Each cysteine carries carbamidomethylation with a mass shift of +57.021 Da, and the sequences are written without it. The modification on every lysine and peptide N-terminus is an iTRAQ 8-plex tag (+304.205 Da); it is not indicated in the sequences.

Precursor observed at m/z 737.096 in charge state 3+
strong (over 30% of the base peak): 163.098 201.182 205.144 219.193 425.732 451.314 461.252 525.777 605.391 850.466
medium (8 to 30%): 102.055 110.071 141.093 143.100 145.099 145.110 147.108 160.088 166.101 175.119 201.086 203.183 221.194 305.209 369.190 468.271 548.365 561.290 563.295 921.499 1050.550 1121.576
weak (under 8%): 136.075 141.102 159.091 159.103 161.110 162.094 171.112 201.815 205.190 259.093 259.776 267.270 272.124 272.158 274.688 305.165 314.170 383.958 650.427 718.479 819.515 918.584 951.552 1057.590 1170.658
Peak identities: y1 = 451.31; y2 = 548.37; y2++ = 274.69; y3 = 605.39; y4 = 718.48; y5 = 819.52; y6 = 918.58; b5 = 850.47; b6 = 921.50; b7 = 1050.55; b8 = 1121.58; AEA internal = 272.12; AVT internal = 272.16; LAE internal = 314.17; imm E = 102.06
Top hit: GM[Oxidation]DLLAEAVAVTLGPK, probability 99%
Molecular formula: C84[13C]14H169N23[15N]2O29S
Calculated mass: 2208.2649 Da
Share of listed intensity explained: 25%
Cleavages seen: 10 of 15
From protein: Chaperonin GroEL (groEL1, B0JUI2)
Location: 18-33
Protein's organism: Microcystis aeruginosa
Residues whose order the peaks leave open: G1-L5, V9-A10

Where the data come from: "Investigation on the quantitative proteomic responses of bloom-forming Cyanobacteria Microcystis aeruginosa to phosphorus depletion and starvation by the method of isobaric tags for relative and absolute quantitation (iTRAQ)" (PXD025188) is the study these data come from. The sample was obtained from Microcystis aeruginosa. Recorded for this sample: strain: FACHB-905; material: cells; medium: BG-11 with varied phosphorus; time: 7 days; mixed conditions: phosphorus 5.4 mg/L (2 replicates), 0.054 mg/L (3 replicates), 0 mg/L (3 replicates); fraction: SCX fraction 7. Digestion enzyme: trypsin. The instrument was Q Exactive HF, and the fragmentation method was HCD.